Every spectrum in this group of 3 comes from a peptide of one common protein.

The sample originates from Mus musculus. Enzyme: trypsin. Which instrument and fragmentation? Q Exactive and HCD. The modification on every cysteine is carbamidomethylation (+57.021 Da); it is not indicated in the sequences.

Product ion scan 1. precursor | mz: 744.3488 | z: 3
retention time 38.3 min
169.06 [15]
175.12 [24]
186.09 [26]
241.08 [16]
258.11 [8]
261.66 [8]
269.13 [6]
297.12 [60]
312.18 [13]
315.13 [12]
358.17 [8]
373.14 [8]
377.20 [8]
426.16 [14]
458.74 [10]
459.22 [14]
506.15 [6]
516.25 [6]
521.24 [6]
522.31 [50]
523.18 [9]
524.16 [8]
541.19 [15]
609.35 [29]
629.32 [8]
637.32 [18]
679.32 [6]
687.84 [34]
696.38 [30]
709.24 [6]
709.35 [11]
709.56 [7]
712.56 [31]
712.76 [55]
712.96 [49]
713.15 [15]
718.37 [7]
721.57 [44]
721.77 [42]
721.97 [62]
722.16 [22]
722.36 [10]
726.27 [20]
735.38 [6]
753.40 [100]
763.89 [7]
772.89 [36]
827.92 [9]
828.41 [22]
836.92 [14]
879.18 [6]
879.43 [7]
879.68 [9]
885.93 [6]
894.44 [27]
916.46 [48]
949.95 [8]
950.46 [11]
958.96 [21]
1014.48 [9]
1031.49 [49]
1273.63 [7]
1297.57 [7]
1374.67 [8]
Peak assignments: 175.12 y1 +R, 312.18 y2 +H, 522.31 y4 +PL, 261.66 y4++, 609.35 y5 +S, 696.38 y6 +S, 753.40 y7 +G, 377.20 y7++, 916.46 y8 +Y, 458.74 y8++, 1031.49 y9 +D, 516.25 y9++, 1273.63 y10 +K[GG], 637.32 y10++, 1374.67 y11 +T, 687.84 y11++, 772.89 y13++ +GL, 836.92 y14++ +Q, 894.44 y15++ +D, 958.96 y16++ +E, 315.13 b3 +EGQ, 679.32 y11-NH3++, 763.89 y13-H2O++, 827.92 y14-H2O++, 828.41 y14-NH3++, 885.93 y15-NH3++, 949.95 y16-H2O++, 169.06 b2-H2O, 297.12 b3-H2O, 426.16 b4-H2O, 541.19 b5-H2O, 726.27 b7-H2O, 1297.57 b11-H2O, 186.09 internal GQ, 258.11 internal QE, 358.17 internal K[GG]D, 373.14 internal QED, 459.22 internal TK[GG]D, 521.24 internal K[GG]DY, 950.46 y16-H2O++ 13C
Match: EGQEDQGLTK[GG]DYGSSPLHR
Assignment confidence: confident, 99%

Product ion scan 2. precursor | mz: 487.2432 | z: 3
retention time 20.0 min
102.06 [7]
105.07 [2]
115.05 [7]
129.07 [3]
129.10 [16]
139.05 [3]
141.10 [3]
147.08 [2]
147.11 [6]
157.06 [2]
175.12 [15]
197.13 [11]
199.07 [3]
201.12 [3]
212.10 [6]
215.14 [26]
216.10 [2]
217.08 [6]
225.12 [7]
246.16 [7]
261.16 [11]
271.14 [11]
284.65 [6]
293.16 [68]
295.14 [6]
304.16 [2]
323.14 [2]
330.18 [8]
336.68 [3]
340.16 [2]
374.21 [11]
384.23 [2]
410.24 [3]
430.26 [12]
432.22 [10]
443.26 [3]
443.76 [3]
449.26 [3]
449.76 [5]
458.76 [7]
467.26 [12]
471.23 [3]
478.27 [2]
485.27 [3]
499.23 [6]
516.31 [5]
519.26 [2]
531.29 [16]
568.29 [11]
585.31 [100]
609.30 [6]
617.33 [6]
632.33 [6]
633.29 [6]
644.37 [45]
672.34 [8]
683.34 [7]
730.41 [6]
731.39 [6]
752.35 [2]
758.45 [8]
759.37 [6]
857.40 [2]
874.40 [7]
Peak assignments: 175.12 y1 +R, 246.16 y2 +A, 374.21 y3 +Q, 585.31 y5 +PN, 293.16 y5++, 672.34 y6 +S, 336.68 y6++, 759.37 y7 +S, 874.40 y8 +D, 609.30 y10++ +K[GG]T, 485.27 b3 +ELK[GG], 471.23 y4-NH3, 568.29 y5-NH3, 284.65 y5-NH3++, 225.12 b2-H2O, 467.26 b3-H2O, 683.34 b5-H2O, 857.40 b7-H2O, 102.06 a1, 215.14 a2, 199.07 internal TD-H2O, 212.10 internal PN, 217.08 internal TD, 340.16 internal PNQ
Match: ELK[GG]TDSSPNQAR
Assignment confidence: confident, 99%

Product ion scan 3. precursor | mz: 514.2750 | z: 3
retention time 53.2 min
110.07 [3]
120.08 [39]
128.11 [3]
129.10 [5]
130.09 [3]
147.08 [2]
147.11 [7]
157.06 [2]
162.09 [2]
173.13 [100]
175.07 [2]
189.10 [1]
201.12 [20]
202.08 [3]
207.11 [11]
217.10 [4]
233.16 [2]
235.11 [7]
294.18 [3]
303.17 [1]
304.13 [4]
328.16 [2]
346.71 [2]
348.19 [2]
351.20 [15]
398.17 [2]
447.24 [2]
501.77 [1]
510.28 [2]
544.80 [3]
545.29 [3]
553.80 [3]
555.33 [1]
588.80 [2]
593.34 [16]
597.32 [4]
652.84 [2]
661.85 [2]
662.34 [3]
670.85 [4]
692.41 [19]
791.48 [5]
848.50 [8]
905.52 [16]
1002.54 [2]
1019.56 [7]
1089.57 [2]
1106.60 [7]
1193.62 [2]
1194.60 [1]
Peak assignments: 147.11 y1 +K, 294.18 y2 +F, 351.20 y3 +G, 593.34 y4 +K[GG], 692.41 y5 +V, 346.71 y5++, 791.48 y6 +V, 848.50 y7 +G, 905.52 y8 +G, 1019.56 y9 +N, 510.28 y9++, 1106.60 y10 +S, 553.80 y10++, 1193.62 y11 +S, 597.32 y11++, 670.85 y12++ +F, 201.12 b2 +SL, 348.19 b3 +F, 129.10 y1-H2O, 130.09 y1-NH3, 1002.54 y9-NH3, 501.77 y9-NH3++, 1089.57 y10-NH3, 544.80 y10-H2O++, 545.29 y10-NH3++, 588.80 y11-NH3++, 661.85 y12-H2O++, 662.34 y12-NH3++, 173.13 a2, 147.08 internal SS-CO, 157.06 internal SS-H2O, 175.07 internal SS, 202.08 internal SN, 207.11 internal FS-CO, 217.10 internal FS-H2O, 235.11 internal FS, 328.16 internal NGGV, 447.24 internal K[GG]GF, 120.08 imm F
Match: SLFSSNGGVVK[GG]GFK
Assignment confidence: confident, 99%

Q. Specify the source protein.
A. Polypyrimidine tract-binding protein 1 (Ptbp1, P17225).

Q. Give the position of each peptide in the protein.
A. ELKTDSSPNQAR (134-145), EGQEDQGLTKDYGSSPLHR (443-461), SLFSSNGGVVKGFK (496-509).

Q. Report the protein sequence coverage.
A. 45 of its 555 residues (8%).